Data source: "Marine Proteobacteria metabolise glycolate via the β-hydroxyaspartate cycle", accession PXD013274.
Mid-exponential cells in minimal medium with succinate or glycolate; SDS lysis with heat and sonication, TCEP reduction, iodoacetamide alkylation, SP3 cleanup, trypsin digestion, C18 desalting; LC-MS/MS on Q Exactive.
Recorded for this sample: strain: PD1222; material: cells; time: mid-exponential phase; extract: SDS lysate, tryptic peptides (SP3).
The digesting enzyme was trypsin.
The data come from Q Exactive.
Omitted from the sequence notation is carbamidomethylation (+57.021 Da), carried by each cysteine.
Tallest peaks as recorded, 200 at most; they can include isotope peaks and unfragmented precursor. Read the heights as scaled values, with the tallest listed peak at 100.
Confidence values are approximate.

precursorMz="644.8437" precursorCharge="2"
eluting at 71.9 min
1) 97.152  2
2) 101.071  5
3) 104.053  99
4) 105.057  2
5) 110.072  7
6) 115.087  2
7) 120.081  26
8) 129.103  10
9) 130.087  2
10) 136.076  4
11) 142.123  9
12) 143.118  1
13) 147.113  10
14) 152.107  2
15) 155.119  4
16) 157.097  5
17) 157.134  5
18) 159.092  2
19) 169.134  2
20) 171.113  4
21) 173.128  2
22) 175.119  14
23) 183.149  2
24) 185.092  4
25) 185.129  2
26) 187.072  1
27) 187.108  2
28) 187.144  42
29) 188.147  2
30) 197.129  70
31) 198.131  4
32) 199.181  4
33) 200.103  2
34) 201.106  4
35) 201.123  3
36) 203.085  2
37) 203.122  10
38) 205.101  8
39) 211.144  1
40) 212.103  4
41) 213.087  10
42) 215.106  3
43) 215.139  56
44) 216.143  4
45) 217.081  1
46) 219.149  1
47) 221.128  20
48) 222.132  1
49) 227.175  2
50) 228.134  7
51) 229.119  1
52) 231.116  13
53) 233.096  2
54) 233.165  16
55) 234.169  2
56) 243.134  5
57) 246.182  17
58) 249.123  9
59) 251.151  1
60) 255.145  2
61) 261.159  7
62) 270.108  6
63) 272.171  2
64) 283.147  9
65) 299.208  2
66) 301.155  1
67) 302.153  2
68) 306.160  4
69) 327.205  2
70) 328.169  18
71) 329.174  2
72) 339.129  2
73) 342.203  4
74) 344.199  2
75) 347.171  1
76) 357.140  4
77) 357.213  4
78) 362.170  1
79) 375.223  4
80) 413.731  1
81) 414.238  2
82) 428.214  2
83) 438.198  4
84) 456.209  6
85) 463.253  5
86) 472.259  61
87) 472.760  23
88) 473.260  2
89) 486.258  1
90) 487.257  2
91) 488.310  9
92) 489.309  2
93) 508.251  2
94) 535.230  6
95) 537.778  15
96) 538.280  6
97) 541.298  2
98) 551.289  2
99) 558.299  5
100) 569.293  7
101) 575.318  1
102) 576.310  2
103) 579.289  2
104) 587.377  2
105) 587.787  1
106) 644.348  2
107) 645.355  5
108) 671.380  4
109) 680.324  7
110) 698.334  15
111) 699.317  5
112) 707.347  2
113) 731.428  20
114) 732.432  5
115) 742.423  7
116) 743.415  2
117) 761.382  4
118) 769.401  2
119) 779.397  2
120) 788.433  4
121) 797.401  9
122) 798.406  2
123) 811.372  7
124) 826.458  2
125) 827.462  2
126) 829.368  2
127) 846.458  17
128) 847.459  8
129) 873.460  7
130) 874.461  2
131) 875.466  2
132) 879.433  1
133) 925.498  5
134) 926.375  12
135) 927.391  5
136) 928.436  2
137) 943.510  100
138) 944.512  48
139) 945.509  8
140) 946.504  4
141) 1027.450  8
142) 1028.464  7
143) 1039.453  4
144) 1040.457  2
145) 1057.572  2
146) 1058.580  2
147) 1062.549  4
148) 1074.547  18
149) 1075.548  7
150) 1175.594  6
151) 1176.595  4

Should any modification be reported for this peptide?
The answer is no.

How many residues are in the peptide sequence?
Number of residues: 12.

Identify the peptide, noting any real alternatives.
ITMPDGSVLEVK (secure, 99%)

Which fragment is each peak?
mz,ion
104.05,Imm-M
105.06,Imm-M isotope
129.10,y1-18
130.09,y1-17
147.11,y1
185.09,internal-PD-28
187.11,internal-SV
187.14,a2
188.15,a2 isotope
197.13,b2-18
198.13,b2-18 isotope
201.12,internal-EV-28
205.10,internal-TM-28
213.09,internal-PD
215.14,b2
216.14,b2 isotope
229.12,internal-EV
233.10,internal-TM
243.13,internal-LE
246.18,y2
270.11,internal-PDG
328.17,b3-18
329.17,b3-18 isotope
342.20,internal-VLE
357.14,internal-PDGS
357.21,y3-18
375.22,y3
456.21,internal-PDGSV
463.25,y9-18^2+
472.26,y9^2+
472.76,y9^2+ isotope
473.26,y9^2+ 2nd isotope
488.31,y4
489.31,y4 isotope
537.78,y10^2+
538.28,y10^2+ isotope
569.29,internal-PDGSVL
579.29,y11-18^2+
587.38,y5
731.43,y7
732.43,y7 isotope
846.46,y8
847.46,y8 isotope
925.50,y9-18
943.51,y9
944.51,y9 isotope
945.51,y9 2nd isotope
1074.55,y10
1075.55,y10 isotope
1175.59,y11
1176.60,y11 isotope

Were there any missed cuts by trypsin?
It has none.

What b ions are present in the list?
b2.

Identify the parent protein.
Chaperone DnaJ domain protein (Pden_0507, A1AZC5), residues 153 to 164.